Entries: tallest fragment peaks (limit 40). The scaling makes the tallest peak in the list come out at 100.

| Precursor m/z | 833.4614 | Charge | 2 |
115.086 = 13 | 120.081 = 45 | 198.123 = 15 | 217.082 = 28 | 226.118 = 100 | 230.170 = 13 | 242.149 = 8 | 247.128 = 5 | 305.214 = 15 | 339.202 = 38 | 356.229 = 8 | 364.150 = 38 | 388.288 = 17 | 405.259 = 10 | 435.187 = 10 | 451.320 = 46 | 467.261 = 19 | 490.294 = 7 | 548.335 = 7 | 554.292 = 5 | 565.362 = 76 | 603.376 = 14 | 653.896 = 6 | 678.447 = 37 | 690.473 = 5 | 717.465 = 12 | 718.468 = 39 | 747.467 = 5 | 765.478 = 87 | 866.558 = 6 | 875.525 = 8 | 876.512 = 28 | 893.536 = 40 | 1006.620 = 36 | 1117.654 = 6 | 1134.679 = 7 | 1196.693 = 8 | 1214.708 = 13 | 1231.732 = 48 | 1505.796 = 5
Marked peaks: 451.320 (y1 +K[TMTpro]), 565.362 (y2 +N), 678.447 (y3 +L), 765.478 (y4 +S), 893.536 (y5 +Q), 1006.620 (y6 +L), 1134.679 (y7 +Q), 1231.732 (y8 +P), 217.082 (b2 +TD), 364.150 (b3 +F), 435.187 (b4 +A), 548.335 (y2-NH3), 747.467 (y4-H2O), 875.525 (y5-H2O), 876.512 (y5-NH3), 1117.654 (y7-NH3), 1214.708 (y8-NH3), 198.123 (int(PQ-CO)), 226.118 (int(PQ)), 242.149 (int(QL)), 339.202 (int(PQL)), 467.261 (int(PQLQ)), 554.292 (int(PQLQS)), 120.081 (immonium F), 305.214 (cleaved tag)
Putative peptide: TDFAPQLQSLNK[TMTpro], firm
Modifications: a TMTpro tag on K12 | Calculated mass: 1664.9058 Da | Precursor error: +1.5 ppm | Share of listed intensity explained: 82% | Bonds covered: 10 of 11 | From protein: Serine hydrolase BPHL (Bphl, Q8R164) | Organism: Mus musculus | Order not shown by the fragments: T1-D2

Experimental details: The specimen is from Mus musculus. Experimental condition: strain: C57BL/6J; genotype: wild type; mixed in run: ages 6, 15, 24 and 30 months. Proteins were proteolysed with trypsin. Instrument = Orbitrap Fusion Lumos.